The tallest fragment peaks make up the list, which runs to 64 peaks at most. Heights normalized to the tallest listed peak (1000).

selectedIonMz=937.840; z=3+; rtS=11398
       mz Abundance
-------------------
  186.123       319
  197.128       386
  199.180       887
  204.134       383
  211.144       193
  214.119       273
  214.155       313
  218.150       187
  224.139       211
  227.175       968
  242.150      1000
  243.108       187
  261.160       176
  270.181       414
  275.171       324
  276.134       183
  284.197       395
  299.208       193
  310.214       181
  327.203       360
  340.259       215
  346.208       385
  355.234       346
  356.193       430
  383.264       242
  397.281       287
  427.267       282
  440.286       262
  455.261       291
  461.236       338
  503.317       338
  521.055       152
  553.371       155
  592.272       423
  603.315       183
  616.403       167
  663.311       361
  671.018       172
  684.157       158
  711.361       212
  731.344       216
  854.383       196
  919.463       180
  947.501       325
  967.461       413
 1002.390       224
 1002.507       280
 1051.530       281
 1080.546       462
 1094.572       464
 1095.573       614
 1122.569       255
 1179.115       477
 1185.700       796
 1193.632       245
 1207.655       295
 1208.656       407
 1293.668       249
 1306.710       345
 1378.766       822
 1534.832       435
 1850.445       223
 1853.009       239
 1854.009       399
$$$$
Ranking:
1) LQNVLYADNRYAILLIFQAMDAAGK: high, 90%
Mods: none | Calculated monoisotopic mass: 2810.4789 Da | Matched intensity: 31% | Cleavages seen: 12 of 24 | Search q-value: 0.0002 | From protein: Polyphosphate kinase-2-related domain-containing protein (CT1082, Q8KDG8) | Residues: 49-73 | Taxon: Chlorobaculum tepidum | Stretches of unproven order: L1-Q2, Y6-A12, I16-Q18, G24-K25
Ions assigned: 204.134 -> y2 | 275.171 -> y3 | 346.208 -> y4 | 461.236 -> y5 | 592.272 -> y6 | 663.311 -> y7 | 1051.530 -> y10 | 1122.569 -> y20++ | 1179.115 -> y21++ | 242.150 -> b2 | 356.193 -> b3 | 455.261 -> b4 | 711.361 -> b12++ | 186.123 -> y2-H2O | 224.139 -> b2-H2O | 214.155 -> a2 | 427.267 -> a4 | 327.203 -> int. NVL
Likely co-fragmented peptide: LIIGVGLLFTDDITAIAK [z=2] - 218.150 -> y2 | 227.175 -> b2 | 340.259 -> b3 | 397.281 -> b4 | 503.317 -> y5 | 553.371 -> b6 | 616.403 -> y6 | 947.501 -> y9 | 1094.572 -> y10 | 1207.655 -> y11

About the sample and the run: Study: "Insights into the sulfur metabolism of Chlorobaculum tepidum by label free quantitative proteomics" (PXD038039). Biological source: Chlorobaculum tepidum TLS. Proteins were cut into peptides with trypsin. Ions fragmented via HCD.